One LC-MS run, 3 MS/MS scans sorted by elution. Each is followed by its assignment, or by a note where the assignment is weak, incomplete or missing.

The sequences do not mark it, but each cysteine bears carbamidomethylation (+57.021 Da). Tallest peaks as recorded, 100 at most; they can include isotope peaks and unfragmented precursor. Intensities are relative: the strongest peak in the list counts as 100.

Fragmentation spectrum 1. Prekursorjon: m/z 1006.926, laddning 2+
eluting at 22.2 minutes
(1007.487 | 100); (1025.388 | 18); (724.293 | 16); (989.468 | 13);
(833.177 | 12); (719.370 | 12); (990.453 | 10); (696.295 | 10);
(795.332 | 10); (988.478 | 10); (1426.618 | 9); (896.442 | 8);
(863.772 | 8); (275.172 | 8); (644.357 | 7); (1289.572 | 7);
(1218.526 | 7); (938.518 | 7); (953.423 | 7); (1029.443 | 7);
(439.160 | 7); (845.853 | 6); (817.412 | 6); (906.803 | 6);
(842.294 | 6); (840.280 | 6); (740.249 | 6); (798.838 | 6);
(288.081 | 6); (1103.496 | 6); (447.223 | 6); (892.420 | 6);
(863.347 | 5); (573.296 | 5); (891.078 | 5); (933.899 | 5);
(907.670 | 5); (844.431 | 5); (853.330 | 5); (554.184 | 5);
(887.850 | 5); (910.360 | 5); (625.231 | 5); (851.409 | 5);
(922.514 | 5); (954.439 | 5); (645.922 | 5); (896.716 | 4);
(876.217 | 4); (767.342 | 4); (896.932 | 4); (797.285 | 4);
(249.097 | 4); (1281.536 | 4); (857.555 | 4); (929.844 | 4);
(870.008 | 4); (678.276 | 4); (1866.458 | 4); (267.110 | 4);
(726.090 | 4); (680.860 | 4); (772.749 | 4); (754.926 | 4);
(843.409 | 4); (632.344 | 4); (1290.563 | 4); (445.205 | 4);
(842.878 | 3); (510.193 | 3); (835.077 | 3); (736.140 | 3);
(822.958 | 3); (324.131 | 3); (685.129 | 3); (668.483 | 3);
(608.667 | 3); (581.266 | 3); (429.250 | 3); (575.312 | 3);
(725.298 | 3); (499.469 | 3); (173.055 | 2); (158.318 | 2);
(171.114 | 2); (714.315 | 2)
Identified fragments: none made
Hits: unidentified
Neutral mass: 2011.837 Da

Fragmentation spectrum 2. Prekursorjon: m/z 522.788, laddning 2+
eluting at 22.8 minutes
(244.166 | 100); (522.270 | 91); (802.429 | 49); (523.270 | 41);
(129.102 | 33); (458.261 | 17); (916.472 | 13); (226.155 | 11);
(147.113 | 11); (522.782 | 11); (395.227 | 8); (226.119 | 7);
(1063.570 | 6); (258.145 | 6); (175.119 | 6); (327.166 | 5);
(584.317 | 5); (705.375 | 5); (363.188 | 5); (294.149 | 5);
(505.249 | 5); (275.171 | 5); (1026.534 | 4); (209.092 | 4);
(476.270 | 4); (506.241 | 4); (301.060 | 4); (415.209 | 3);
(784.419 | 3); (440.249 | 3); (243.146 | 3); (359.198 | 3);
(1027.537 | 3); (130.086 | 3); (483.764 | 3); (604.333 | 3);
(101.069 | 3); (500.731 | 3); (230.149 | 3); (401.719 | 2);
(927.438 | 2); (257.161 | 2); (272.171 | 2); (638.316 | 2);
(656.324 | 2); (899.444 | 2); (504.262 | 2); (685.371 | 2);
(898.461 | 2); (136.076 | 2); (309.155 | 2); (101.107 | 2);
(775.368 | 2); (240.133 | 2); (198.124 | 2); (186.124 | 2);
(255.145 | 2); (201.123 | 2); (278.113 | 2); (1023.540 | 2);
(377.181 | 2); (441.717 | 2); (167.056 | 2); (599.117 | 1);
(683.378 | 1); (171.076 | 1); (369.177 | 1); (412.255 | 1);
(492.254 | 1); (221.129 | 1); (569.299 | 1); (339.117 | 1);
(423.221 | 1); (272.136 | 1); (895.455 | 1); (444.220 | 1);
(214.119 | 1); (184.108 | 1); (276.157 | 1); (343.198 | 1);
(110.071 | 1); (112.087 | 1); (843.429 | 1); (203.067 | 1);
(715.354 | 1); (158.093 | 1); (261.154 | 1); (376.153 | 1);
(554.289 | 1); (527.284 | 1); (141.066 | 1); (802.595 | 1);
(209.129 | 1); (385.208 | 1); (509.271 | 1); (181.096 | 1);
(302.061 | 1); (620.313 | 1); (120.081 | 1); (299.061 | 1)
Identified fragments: 101.107 [a1+], 129.102 [y1-H2O+], 130.086 [y1-NH3+], 147.113 [y1+], 221.129 [b4++], 226.119 [b2-NH3+], 243.146 [b2+], 258.145 [y2-H2O+], 276.157 [y2+], 309.155 [PTQ-H2O internal], 327.166 [PTQ internal], 343.198 [TQL internal], 363.188 [y3+], 385.208 [b7++], 401.719 [y7++], 440.249 [PTQL internal], 458.261 [y4-H2O+], 476.270 [y4+], 527.284 [PTQLS internal], 569.299 [b5+], 604.333 [y5+], 656.324 [PTQLSE internal], 705.375 [y6+], 784.419 [y7-H2O+], 802.429 [y7+], 898.461 [b8+], 899.444 [y8-NH3+], 916.472 [y8+]
Hits:
1) KNPTQLSEK (75%)
Neutral mass: 1043.561 Da

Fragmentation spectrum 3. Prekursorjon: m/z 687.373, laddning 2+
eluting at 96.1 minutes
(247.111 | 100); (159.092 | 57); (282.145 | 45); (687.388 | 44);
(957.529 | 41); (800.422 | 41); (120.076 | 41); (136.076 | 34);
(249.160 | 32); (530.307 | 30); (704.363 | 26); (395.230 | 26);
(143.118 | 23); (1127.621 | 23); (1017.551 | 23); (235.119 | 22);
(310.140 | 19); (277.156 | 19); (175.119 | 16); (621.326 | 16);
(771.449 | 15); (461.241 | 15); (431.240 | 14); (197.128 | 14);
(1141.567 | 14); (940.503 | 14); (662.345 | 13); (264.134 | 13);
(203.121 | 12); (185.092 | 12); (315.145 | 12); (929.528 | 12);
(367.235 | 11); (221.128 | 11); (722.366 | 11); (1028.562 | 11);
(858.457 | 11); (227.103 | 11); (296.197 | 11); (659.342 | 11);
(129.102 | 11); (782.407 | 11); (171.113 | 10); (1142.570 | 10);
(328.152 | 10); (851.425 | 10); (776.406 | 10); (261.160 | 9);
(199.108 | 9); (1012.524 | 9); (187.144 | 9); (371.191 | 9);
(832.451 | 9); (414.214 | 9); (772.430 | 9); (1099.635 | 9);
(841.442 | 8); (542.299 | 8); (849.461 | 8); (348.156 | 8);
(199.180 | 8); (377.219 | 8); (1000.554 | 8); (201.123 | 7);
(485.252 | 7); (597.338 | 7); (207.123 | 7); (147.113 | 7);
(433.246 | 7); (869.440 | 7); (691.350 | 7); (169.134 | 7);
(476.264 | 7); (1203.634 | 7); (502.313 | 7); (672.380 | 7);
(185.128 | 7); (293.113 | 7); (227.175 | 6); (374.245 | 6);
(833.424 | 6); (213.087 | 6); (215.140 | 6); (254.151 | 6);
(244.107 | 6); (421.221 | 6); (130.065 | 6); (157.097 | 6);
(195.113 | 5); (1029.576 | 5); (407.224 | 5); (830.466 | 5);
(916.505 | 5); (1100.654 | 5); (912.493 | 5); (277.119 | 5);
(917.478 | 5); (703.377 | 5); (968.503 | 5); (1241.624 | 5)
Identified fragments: 143.118 [a2+], 159.092 [Imm-W], 171.113 [b2+], 247.111 [y2+], 296.197 [PVV internal], 315.145 [WGA internal], 414.214 [b4+], 431.240 [PHPV internal], 485.252 [b5+], 530.307 [PHPVV internal], 542.299 [y5+], 776.406 [y7+], 832.451 [b8+], 1017.551 [y10+], 1028.562 [b10+], 1099.635 [a11+], 1127.621 [b11+], 1203.634 [y11+]
Hits:
1) AVWGALPHPVVPM (99%)
Monoisotopic mass: 1372.7326 Da
Neutral mass: 1372.731 Da

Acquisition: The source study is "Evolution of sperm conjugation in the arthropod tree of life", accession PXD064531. Proteolysis was carried out with trypsin. Note that the instrument was Orbitrap Fusion Lumos.